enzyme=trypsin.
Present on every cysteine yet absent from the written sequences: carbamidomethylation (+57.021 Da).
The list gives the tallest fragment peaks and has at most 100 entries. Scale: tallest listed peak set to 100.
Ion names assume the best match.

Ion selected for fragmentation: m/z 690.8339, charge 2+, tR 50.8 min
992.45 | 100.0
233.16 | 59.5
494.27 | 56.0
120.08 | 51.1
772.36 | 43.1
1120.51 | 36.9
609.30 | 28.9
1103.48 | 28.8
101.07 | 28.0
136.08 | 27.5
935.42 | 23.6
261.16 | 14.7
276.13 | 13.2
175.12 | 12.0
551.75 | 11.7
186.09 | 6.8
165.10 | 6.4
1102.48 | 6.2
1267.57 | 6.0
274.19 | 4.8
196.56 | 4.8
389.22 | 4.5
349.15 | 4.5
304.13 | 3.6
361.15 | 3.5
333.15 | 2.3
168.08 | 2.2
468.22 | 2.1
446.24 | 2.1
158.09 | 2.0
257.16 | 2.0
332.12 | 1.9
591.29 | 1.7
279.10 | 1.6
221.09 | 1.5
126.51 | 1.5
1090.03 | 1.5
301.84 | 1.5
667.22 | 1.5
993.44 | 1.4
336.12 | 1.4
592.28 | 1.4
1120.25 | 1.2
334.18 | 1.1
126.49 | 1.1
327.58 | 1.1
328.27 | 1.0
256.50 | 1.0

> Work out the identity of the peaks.
120.08 [imm(F)], 136.08 [imm(Y)], 158.09 [y1-NH3], 175.12 [y1], 186.09 [internal-QG], 221.09 [internal-GY], 233.16 [a2], 257.16 [y2-NH3], 261.16 [b2], 274.19 [y2], 276.13 [internal-FQ], 279.10 [internal-YD], 333.15 [internal-FQG], 336.12 [internal-YDG], 349.15 [internal-QGY], 389.22 [b3], 446.24 [b4], 468.22 [y7++], 494.27 [y4], 551.75 [y9-H2O++], 591.29 [b5-H2O], 592.28 [b5-NH3], 609.30 [b5], 772.36 [b6], 935.42 [y7], 992.45 [y8], 1102.48 [y9-H2O], 1103.48 [y9-NH3], 1120.51 [y9], 1267.57 [y10]

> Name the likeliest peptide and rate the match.
LFQGYYDGYVR
Posterior probability: 99%